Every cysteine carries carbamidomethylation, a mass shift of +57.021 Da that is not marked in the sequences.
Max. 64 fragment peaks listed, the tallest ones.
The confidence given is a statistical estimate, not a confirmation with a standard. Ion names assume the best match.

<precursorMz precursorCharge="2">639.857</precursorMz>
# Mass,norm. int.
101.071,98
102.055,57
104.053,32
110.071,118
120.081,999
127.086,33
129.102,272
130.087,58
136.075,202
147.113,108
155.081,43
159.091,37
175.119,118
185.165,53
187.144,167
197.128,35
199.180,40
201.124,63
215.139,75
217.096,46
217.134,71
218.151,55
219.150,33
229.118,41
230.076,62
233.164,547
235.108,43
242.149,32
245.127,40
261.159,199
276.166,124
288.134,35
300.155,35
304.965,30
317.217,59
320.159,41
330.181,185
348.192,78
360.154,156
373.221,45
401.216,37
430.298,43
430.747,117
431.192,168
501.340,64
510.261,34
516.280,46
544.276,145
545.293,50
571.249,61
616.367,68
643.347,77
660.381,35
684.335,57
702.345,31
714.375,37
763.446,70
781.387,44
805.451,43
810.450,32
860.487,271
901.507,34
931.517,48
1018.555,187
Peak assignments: 147.113 = y1 +K | 218.151 = y2 +A | 317.217 = y3 +V | 430.298 = y4 +L | 501.340 = y5 +A | 616.367 = y6 +D | 860.487 = y8 +PF | 430.747 = y8++ | 931.517 = y9 +A | 1018.555 = y10 +S | 261.159 = b2 +LF | 348.192 = b3 +S | 516.280 = b5 +AP | 129.102 = y1-H2O | 130.087 = y1-NH3 | 201.124 = y2-NH3 | 373.221 = y7-H2O++ | 330.181 = b3-H2O | 401.216 = b4-H2O | 233.164 = a2 | 217.096 = internal FS-H2O | 217.134 = internal PF-CO | 235.108 = internal FS | 245.127 = internal PF | 300.155 = internal DAL | 360.154 = internal PFD | 431.192 = internal APFD | 544.276 = internal PFDAL | 643.347 = internal PFDALV | 120.081 = immonium F
Hits:
* LFSAPFDALVAK (firm, 99%)
Mods: none; Formula: C62H95N13O16; Theoretical neutral mass: 1277.7020 Da; Matched intensity: 68%; From protein: Transportin-3 (DPMN_045302, A0A9D4D7K0); Protein positions: 223-234; Observed mass: 1277.699 Da; Stretches of unproven order: L1-F2

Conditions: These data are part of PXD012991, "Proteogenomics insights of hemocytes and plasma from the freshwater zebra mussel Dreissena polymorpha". The specimen is from Dreissena polymorpha. Cleaved with trypsin. The peptides were measured on Q Exactive.